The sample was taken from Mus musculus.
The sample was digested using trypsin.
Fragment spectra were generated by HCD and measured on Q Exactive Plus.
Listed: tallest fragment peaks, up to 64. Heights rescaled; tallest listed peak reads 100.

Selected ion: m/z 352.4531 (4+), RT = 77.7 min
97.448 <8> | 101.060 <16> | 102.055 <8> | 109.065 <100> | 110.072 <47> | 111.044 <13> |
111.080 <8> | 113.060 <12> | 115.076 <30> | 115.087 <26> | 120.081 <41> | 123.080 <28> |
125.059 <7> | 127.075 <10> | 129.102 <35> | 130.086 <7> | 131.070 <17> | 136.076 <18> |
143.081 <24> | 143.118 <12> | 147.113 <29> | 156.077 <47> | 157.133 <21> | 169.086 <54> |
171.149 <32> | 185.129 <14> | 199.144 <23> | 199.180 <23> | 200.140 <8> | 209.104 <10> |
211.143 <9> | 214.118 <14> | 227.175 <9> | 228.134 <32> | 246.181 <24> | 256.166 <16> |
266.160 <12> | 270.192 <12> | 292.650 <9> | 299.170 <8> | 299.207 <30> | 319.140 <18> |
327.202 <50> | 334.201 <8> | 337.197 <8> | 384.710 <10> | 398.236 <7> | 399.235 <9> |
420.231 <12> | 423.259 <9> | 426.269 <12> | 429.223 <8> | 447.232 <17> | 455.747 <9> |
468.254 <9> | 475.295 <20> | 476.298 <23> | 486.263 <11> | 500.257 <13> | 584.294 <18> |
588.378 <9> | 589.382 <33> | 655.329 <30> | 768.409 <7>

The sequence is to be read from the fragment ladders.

With a charge of 4+, the precursor at m/z 352.4531 amounts to 1405.783 Da as a neutral molecule.

From a start of water plus a proton (19.018), the y ions read from the C-terminal end:
y1 156.077: +137.059 = H
y2 319.140: +163.063 = Y
y3 447.232: +128.092 = K
y4 584.294: +137.062 = H
y5 655.329: +71.035 = A
y6 768.409: +113.080 = L/I
From the end of the y ladder to the whole peptide (MH+): 638.38 = a gap, left open

b ladder (N-terminus first), start = proton (1.007):
b2 199.144: +198.137 = a gap consistent with V + V
b? 327.202: +128.058 = a gap, perhaps Q, or A + G
b? 426.269: +99.067 = V

The complement of y 768.409 lies 213.12 from b 426.269: a gap, perhaps G + R, or N + V

What the steps support is <gap 198.137><gap 128.058>V<gap 213.12>LAHKYH; they leave the rest open. L stands for leucine or isoleucine, which have the same mass.

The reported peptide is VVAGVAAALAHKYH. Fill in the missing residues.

VV weighs 198.137, for the gap of 198.137.
AG weighs 128.059, for the gap of 128.058.
AAA weighs 213.111, for the gap of 213.12.
Calculated mass 1405.783 Da; observed 1405.783 Da.

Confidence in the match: 0.99
Fragment ions: 110.072 -> imm. H, 136.076 -> imm. Y, 156.077 -> y1, 171.149 -> a2, 199.144 -> b2, 214.118 -> AAA internal, 228.134 -> VAG internal, 256.166 -> AAL internal, 292.650 -> y4++, 299.170 -> AGVA internal, 299.207 -> a4, 319.140 -> y2, 327.202 -> b4, 337.197 -> AHK internal, 384.710 -> y6++, 420.231 -> y7++, 426.269 -> b5, 429.223 -> y3-H2O, 447.232 -> y3, 455.747 -> y8++, 500.257 -> AHKY internal, 584.294 -> y4, 655.329 -> y5, 768.409 -> y6